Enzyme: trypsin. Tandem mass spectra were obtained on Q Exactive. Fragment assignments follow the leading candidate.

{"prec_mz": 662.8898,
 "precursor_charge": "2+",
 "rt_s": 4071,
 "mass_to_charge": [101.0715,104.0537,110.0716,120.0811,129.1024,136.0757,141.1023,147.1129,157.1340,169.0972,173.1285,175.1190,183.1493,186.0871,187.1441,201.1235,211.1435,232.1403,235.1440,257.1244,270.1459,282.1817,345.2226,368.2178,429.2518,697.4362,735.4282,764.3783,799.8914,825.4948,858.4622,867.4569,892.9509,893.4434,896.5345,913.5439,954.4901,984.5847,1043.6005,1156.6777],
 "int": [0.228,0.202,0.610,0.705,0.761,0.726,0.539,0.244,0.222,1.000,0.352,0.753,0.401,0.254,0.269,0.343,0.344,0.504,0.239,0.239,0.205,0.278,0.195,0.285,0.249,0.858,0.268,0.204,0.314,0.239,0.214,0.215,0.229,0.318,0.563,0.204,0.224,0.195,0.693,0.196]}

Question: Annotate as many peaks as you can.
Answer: 175.12 [y1]; 697.44 [y6]; 825.49 [y7]; 896.53 [y8]; 1043.60 [y9]; 1156.68 [y10]; 169.10 [b2]; 282.18 [b3]; 429.25 [b4]; 141.10 [a2]; 183.15 [internal-PI-CO]; 211.14 [internal-PI]; 101.07 [imm Q]; 120.08 [imm F]

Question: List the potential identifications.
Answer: APIFAQPNVVLR [99%]

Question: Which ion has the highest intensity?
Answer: m/z 169.0972 is assigned as b2, that is, the first 2 residues (AP), charge 1+.

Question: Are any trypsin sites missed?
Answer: It has none.

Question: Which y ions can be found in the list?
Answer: y1, y6, y7, y8, y9 and y10.